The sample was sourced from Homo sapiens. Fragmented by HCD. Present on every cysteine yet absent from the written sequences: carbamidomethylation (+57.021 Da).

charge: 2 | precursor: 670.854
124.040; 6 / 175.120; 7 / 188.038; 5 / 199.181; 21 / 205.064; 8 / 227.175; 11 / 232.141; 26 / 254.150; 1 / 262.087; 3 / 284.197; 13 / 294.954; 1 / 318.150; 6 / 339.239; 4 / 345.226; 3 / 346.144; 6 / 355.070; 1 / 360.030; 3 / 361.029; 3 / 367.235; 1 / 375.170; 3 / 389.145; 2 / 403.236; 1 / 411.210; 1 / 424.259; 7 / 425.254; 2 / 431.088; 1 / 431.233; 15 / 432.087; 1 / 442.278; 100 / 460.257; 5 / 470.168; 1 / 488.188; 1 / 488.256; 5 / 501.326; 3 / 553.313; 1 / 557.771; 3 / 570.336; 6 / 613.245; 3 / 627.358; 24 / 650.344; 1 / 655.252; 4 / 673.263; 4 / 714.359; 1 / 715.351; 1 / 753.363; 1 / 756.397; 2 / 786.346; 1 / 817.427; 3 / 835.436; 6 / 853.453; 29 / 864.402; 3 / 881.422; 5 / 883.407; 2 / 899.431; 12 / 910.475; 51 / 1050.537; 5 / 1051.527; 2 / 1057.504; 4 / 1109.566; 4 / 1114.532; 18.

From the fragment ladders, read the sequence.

The uncharged mass of the precursor at m/z 670.854 (2+) is 1339.693 Da.

Series: y; read from: C-terminus; start: water plus a proton (19.018):
y1 175.120: +156.102 = R
y2 232.141: +57.021 = G
y3 345.226: +113.085 = L/I
y4 442.278: +97.052 = P
y5 570.336: +128.058 = Q
y6 627.358: +57.022 = G
y7 756.397: +129.039 = E
y8 853.453: +97.056 = P
y9 910.475: +57.022 = G
y10 1057.504: +147.029 = M(+15.99)
y11 1114.532: +57.028 = G
Subtracting the last y ion from MH+: 226.17 = tentatively L/I + L/I

b fragments, read from the N-terminus, starting with one proton (1.007):
b2 227.175: +226.168 = tentatively L/I + L/I
b3 284.197: +57.022 = G
b4 431.233: +147.036 = M(+15.99)
b5 488.256: +57.023 = G
b? 899.431: +411.175 = a gap, not read here
b? 1109.566: +210.135 = perhaps L/I + P (order unknown)
From the end of the b ladder to the whole peptide (MH+, less water): 213.12 = perhaps G + R, or N + V (order unknown)

Together the steps give <gap 226.168>GM[Oxidation]GPEGQPLGR, with each open stretch written as its mass. Mass does not tell L from I, so L stands for either.

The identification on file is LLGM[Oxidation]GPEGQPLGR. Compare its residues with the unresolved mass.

LL weighs 226.168, for the gap of 226.168.
Whole peptide: calculated 1339.692 Da, measured 1339.693.

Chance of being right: 0.99
Fragment assignments:
175.120	y1
232.141	y2
345.226	y3
442.278	y4
570.336	y5
627.358	y6
756.397	y7
853.453	y8
910.475	y9
1057.504	y10
1114.532	y11
557.771	y11²⁺
227.175	b2
284.197	b3
431.233	b4
488.256	b5
899.431	b9
1109.566	b11
425.254	y4-NH3
553.313	y5-NH3
835.436	y8-H2O
1050.537	y11-CH4SO
367.235	b4-CH4SO
424.259	b5-CH4SO
753.363	b8-H2O
881.422	b9-H2O
199.181	a2
403.236	a4
460.257	a5
205.064	internal GM[Oxidation]
262.087	internal GM[Oxidation]G
318.150	internal LGM[Oxidation]
375.170	internal LGM[Oxidation]G